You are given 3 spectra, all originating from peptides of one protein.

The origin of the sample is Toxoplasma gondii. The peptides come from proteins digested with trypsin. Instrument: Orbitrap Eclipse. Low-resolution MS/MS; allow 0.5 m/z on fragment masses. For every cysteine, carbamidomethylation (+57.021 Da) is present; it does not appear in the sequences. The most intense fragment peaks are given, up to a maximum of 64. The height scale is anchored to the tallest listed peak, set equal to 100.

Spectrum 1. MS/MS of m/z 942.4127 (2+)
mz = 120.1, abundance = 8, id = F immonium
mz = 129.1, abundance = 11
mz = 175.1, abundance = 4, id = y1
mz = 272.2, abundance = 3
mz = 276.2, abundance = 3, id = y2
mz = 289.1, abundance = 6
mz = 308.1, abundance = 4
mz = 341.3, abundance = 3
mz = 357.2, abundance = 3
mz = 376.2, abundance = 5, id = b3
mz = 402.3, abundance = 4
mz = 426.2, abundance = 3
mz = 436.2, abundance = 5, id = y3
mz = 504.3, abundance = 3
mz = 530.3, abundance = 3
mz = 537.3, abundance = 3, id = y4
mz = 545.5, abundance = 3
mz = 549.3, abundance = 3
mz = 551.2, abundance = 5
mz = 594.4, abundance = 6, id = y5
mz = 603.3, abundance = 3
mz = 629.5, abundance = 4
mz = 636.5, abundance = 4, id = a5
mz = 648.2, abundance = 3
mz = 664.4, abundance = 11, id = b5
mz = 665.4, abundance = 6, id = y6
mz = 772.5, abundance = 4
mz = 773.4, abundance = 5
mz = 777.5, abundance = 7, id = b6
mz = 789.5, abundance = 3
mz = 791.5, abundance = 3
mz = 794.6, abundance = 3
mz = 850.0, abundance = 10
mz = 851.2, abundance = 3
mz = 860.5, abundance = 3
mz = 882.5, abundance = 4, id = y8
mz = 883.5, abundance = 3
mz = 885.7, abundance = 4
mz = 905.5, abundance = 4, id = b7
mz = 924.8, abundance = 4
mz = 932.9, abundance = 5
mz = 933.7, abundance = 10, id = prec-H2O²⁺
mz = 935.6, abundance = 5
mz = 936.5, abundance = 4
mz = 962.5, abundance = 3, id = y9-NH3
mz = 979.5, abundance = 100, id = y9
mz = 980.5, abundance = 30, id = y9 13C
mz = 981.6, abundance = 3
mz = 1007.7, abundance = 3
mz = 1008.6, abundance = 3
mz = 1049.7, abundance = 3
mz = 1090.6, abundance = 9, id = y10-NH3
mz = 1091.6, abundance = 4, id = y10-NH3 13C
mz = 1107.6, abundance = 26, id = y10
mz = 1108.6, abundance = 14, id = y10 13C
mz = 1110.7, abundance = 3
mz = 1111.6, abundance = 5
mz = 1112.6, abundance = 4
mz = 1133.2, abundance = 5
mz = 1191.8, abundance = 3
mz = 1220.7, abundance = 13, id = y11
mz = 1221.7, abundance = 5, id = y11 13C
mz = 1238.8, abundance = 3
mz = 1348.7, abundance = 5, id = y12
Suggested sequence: IDFCQLQPCGAGTCTR, probability 0.99

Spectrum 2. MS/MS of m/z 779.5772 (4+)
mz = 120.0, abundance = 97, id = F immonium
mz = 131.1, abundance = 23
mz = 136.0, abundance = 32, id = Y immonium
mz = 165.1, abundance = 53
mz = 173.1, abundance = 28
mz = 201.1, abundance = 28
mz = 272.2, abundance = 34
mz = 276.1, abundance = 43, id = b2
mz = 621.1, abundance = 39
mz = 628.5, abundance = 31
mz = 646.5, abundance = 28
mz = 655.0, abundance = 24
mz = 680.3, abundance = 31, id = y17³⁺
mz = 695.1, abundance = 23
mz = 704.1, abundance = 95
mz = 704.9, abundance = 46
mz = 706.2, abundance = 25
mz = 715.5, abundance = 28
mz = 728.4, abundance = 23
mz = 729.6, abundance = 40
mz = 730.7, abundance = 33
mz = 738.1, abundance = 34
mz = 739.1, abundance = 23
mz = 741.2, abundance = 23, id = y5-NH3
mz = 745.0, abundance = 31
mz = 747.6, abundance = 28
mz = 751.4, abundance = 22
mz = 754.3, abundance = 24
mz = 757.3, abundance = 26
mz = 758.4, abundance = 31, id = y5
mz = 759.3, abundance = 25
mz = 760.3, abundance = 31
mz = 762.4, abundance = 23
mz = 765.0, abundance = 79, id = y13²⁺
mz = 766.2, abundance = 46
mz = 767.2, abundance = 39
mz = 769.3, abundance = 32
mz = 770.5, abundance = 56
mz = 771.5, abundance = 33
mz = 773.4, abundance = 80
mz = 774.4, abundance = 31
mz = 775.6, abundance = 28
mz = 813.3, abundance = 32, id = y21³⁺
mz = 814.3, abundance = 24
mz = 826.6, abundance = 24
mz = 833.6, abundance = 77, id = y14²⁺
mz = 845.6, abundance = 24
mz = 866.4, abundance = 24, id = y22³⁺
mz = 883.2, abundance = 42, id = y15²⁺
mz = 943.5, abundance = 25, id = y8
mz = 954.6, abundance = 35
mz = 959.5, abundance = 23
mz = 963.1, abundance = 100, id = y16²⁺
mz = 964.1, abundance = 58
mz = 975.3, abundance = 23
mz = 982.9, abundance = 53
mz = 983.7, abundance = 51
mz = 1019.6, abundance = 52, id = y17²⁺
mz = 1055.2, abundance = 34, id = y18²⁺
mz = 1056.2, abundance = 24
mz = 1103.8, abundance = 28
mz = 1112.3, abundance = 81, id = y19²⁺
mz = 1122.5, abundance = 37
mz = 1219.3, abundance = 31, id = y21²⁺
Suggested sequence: FQENCDVNAICVHANREDGGAYCQCK, probability 0.99

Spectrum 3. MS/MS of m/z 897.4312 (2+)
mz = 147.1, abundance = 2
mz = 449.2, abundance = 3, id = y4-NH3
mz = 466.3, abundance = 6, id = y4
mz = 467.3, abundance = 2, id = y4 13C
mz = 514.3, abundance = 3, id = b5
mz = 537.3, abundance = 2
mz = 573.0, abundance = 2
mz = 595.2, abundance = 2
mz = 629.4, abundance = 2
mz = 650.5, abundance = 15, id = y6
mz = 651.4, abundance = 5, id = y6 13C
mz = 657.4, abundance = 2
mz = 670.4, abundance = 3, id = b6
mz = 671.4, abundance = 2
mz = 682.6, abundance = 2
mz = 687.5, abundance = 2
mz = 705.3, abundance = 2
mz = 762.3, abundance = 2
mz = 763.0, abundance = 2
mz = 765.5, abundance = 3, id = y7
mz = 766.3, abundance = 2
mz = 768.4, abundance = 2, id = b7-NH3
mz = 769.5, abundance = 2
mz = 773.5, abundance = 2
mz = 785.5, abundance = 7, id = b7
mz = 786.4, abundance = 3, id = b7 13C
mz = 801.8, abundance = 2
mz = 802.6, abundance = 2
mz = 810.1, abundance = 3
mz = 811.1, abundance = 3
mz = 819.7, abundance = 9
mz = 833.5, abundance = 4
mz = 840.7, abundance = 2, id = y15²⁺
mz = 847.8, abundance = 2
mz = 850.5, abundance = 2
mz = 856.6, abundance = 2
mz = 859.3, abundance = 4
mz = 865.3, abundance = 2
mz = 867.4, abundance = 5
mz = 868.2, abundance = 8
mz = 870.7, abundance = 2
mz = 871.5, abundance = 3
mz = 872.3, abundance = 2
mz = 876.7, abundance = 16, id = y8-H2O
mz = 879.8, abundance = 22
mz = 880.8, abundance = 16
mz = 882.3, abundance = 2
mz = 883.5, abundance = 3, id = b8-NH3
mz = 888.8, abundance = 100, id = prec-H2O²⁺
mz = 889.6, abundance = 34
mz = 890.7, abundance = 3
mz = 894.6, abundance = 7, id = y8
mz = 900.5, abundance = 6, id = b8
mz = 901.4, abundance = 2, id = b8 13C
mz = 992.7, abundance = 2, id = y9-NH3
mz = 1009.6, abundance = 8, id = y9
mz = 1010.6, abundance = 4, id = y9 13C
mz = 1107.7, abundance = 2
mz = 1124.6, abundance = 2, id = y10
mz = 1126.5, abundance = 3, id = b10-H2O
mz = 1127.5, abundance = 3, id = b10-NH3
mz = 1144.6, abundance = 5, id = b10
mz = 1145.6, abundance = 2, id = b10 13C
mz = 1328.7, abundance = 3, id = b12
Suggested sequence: NRGGERDDEDLAPPPR, probability 0.99

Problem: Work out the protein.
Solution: Micronemal protein 8 (MIC8, Q9BIM7).

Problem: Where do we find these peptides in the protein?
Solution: FQENCDVNAICVHANREDGGAYCQCK (132-157), IDFCQLQPCGAGTCTR (169-184), NRGGERDDEDLAPPPR (629-644).

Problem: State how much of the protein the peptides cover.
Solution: 8%, that is 58 of 684 residues.